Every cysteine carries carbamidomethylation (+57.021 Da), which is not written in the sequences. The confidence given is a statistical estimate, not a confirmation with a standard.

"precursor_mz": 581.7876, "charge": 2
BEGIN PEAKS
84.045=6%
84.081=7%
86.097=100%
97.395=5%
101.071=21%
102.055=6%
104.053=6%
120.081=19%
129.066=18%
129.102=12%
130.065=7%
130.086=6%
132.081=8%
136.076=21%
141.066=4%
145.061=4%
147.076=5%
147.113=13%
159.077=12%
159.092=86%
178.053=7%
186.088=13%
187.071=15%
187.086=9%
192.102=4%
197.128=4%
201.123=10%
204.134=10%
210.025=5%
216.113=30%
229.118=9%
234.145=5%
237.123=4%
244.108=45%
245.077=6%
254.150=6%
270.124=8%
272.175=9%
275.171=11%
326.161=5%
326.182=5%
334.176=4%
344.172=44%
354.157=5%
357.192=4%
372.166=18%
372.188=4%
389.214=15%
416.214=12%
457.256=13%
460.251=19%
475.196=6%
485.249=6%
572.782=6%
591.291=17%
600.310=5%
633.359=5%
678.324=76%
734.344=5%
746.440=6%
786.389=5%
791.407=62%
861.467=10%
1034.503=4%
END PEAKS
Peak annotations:
* 86.097 = immonium L/I
* 159.092 = immonium W
* 678.324 = y7
* 791.407 = y8
* 244.108 = internal-GW
* 344.172 = a4
* 216.113 = internal-GW-28
* 101.071 = a2
* 460.251 = y5
* 372.166 = b4
* 129.066 = b2
* 591.291 = y6
* 389.214 = y4
* 457.256 = a5
* 186.088 = b3
* 147.113 = y1
* 129.102 = y1-18
* 275.171 = y3
* 201.123 = internal-LS
* 204.134 = y2
* 84.081 = immonium K-17
* 572.782 = prec-18^2
* 130.086 = y1-17
* 104.053 = immonium M
* 485.249 = b5
* 354.157 = b4-18
* 1034.503 = y10
* 372.188 = y4-17
* 357.192 = internal-GWL
Suggested sequence: GAGWLSMANAGK, probability 0.99
Formula: C50H79N15O15S | Theoretical neutral mass: 1161.5601 Da | Error: +0.5 ppm | Species: Porites lobata

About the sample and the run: The sample material stems from Porites lobata. Conditions of this sample: material: coral fragment; extract: host S9 post-mitochondrial protein fraction, tryptic digest. Protein cleavage by trypsin. These are HCD spectra acquired on Q Exactive.